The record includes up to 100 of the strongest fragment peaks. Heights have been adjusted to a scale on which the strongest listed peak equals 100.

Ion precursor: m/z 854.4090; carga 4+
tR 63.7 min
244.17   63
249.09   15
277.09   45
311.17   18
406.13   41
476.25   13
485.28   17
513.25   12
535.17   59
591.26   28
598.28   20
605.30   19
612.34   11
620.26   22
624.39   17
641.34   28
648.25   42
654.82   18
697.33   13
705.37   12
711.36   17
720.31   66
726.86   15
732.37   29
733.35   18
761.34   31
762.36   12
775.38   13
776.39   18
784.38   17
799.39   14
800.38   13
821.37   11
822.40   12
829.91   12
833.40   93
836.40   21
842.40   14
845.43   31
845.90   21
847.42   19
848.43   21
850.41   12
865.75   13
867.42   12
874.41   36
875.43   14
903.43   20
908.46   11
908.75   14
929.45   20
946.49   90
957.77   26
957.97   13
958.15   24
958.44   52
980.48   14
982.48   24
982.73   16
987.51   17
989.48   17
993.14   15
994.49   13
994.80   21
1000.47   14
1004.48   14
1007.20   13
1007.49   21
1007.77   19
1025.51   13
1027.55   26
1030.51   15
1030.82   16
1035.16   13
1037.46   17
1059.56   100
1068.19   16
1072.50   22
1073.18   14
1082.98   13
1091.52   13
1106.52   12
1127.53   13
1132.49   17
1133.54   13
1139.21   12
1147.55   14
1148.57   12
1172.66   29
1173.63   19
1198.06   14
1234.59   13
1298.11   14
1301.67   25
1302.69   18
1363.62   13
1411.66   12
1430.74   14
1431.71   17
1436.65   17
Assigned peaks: 624.39 y5+ | 612.34 y10++ | 726.86 y12++ | 784.38 y13++ | 775.38 y20+++ | 1198.06 y21++ | 1298.11 y23++ | 865.75 y23+++ | 908.75 y24+++ | 1000.47 y26+++
Best hit: VTSQQFEAEAADEKDVVDNDEGNWLHAIKR
Confidence: 90%
Calculated mass: 3413.6124 Da; Mass error: -1.6 ppm; Matched intensity: 7%; Cleavages seen: 9 of 29; Protein: Tetratricopeptide repeat protein 33 (TTC33, Q6PID6); Protein positions: 17-46; Protein's organism: Homo sapiens; Neutral mass: 3413.607 Da; Residues the ladder does not order: V1-Q4, Q5-F6, A8-E9, A11-V17, N19-D20, E21-L25, H26-R30

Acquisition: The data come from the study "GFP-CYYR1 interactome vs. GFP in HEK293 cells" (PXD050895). The sample was sourced from Homo sapiens. Experimental condition: strain: HEK293; material: cell lysate; extract: GFP-Trap affinity pull-down. Digestion protease: trypsin. Note that the data were acquired on Q Exactive HF-X with HCD fragmentation.